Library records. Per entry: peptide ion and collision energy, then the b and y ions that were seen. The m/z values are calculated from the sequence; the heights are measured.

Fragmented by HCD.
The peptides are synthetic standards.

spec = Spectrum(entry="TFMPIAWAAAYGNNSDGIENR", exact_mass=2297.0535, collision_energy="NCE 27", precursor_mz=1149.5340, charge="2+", moz=[175.119,249.123,289.162,380.164,418.204,477.217,588.310,590.301,661.338,703.337,790.369,847.417,854.887,904.412,918.454,959.956,989.491,1018.455,1025.476,1060.528,1075.476,1223.592,1238.540,1309.577,1380.614,1451.651,1637.730,1708.767,1918.904], rel_int=[25,311,163,119,255,32,372,43,297,97,135,210,37,149,249,973,160,203,260,168,1000,47,852,718,760,735,355,169,49], ann=["y1","b2","y2","b3","y3","b4","y5","b5","b6","y6","y7","b7","y16^2","y8","b8","y18^2","b9","y9","y19^2","b10","y10","b11","y11","y12","y13","y14","y15","y16","y18"])

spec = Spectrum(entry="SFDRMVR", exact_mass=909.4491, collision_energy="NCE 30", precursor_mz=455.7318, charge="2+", moz=[175.119,235.108,274.187,281.168,319.142,338.682,350.135,405.228,412.216,506.236,637.276,736.345], rel_int=[648,175,77,1000,13,75,17,165,48,113,205,317], ann=["y1","b2","y2","y4^2","b5^2","y5^2","b3","y3","y6^2","b4","b5","b6"])

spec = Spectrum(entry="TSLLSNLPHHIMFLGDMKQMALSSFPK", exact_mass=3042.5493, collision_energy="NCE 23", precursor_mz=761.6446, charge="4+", moz=[147.113,189.087,244.166,302.171,391.234,415.255,478.266,502.287,504.763,565.298,568.810,607.338,616.330,634.331,672.858,678.382,691.844,694.351,720.355,722.040,729.414,740.037,746.392,749.419,772.388,776.897,802.935,810.083,848.097,850.431,877.108,880.460,888.959,914.802,952.497,954.479,972.493,981.508,1008.518,1018.526,1041.023,1158.078], rel_int=[33,736,203,528,24,247,27,60,38,66,34,45,29,394,36,62,20,63,64,21,78,37,342,109,355,28,26,73,155,65,1000,101,111,723,477,46,51,88,88,34,35,46], ann=["y1","b2","y2","b3","y3","b4","y4","b5","y9^2","y5","y10^2","b11^2","b6","y11^2","b12^2","y6","y12^2","y18^3","y13^2","b19^3","b7","y19^3","b13^2","y7","y20^3","y14^2","b14^2","y21^3","y22^3","y15^2","y23^3","y8","b16^2","y24^3","y25^3","b17^2","y17^2","y26^3","y9","b18^2","y18^2","y20^2"])

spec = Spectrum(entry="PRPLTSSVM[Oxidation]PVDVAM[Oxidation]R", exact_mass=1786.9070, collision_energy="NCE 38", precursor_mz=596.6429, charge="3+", moz=[175.119,254.161,283.176,326.692,370.208,393.191,402.208,464.298,492.260,493.260,565.346,607.287,652.378,706.355,739.410,803.408,838.478,985.514], rel_int=[203,123,44,26,72,45,70,40,88,60,29,199,72,63,1000,354,274,66], ann=["y1","b2","b5^2","b6^2","b7^2","y3","y7^2","b4","y4","b9^2","b5","y5","b6","y6","b7","y7","b8","b9"])

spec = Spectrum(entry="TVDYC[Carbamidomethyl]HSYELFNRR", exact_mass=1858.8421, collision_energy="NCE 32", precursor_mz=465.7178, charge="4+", moz=[175.119,201.123,353.211,407.876,417.733,461.219,499.264,515.574,542.780,553.916,586.939,611.310,691.325,705.415,772.857,830.370], rel_int=[119,181,127,100,43,326,108,305,579,1000,108,815,760,20,130,132], ann=["y1","b2","y5^2","y9^3","y6^2","y10^3","y7^2","y11^3","y8^2","y12^3","y13^3","y9^2","y10^2","y5","y11^2","y12^2"])

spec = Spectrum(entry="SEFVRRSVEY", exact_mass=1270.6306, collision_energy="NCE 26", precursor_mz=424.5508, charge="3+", moz=[182.081,217.082,311.124,364.150,388.214,405.217,431.730,454.751,481.264,528.285,545.786,592.807,619.320,653.325], rel_int=[143,96,3,2,5,9,26,51,66,1000,533,252,1,2], ann=["y1","b2","y2","b3","b6^2","y6^2","b7^2","y7^2","b8^2","y8^2","b9^2","y9^2","b5","y5"])

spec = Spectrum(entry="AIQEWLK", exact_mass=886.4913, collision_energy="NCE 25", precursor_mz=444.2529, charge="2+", moz=[147.113,185.128,260.197,313.187,352.192,408.734,442.230,446.276,575.319,628.309,703.377,741.393,816.461], rel_int=[76,276,48,31,107,100,13,79,183,11,1000,9,31], ann=["y1","b2","y2","b3","y5^2","y6^2","b4","y3","y4","b5","y5","b6","y6"])

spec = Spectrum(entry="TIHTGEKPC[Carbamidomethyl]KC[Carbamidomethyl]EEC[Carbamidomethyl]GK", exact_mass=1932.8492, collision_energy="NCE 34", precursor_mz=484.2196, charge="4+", moz=[147.113,204.134,215.139,352.198,364.165,389.825,432.523,453.246,455.691,493.208,494.544,528.227,535.707,573.913,584.233,622.250,639.310,648.281,712.802,741.313,782.281,791.837,910.376,1070.406,1167.459], rel_int=[201,258,145,275,460,295,50,52,51,219,139,248,199,938,1000,151,117,190,88,403,315,455,171,111,282], ann=["y1","y2","b2","b3","y3","y9^3","y10^3","b4","y7^2","y4","y12^3","y13^3","y8^2","y14^3","y9^2","y5","b6","y10^2","y11^2","y12^2","y6","y13^2","y7","y8","y9"])

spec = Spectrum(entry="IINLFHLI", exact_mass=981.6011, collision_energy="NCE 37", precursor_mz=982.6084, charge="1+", moz=[227.175,341.218,382.245,454.302,738.430], rel_int=[252,1000,210,203,113], ann=["b2","b3","y3","b4","b6"])

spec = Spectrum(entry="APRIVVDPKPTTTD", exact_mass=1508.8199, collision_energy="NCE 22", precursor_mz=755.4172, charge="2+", moz=[325.198,336.140,534.241,537.351,587.851,636.419,638.375,671.372,688.898,751.446,759.388,874.415,976.594], rel_int=[7,3,144,8,15,22,26,12,51,1000,865,9,75], ann=["b3","y3","y5","b5","b11^2","b6","b12^2","y12^2","b13^2","b7","y7","y8","b9"])

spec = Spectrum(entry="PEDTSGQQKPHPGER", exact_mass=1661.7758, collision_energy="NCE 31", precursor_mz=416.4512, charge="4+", moz=[175.119,227.103,229.622,298.151,304.162,342.130,346.677,361.183,378.532,402.523,407.543,410.725,441.225,443.177,458.236,474.754,479.567,522.582,530.209,534.751,538.783,567.294,587.231,595.295,603.281,610.810,661.334,692.347,715.289,718.847,820.442,948.501], rel_int=[90,174,1000,54,31,169,143,398,56,33,96,111,151,124,798,46,162,104,31,17,33,240,33,71,97,300,125,488,29,41,31,12], ann=["y1","b2","y4^2","y5^2","y2","b3","y6^2","y3","y10^3","b11^3","y11^3","y7^2","y12^3","b4","y4","y8^2","y13^3","y14^3","b5","b10^2","y9^2","y10^2","b6","y5","b11^2","y11^2","y12^2","y6","b7","y13^2","y7","y8"])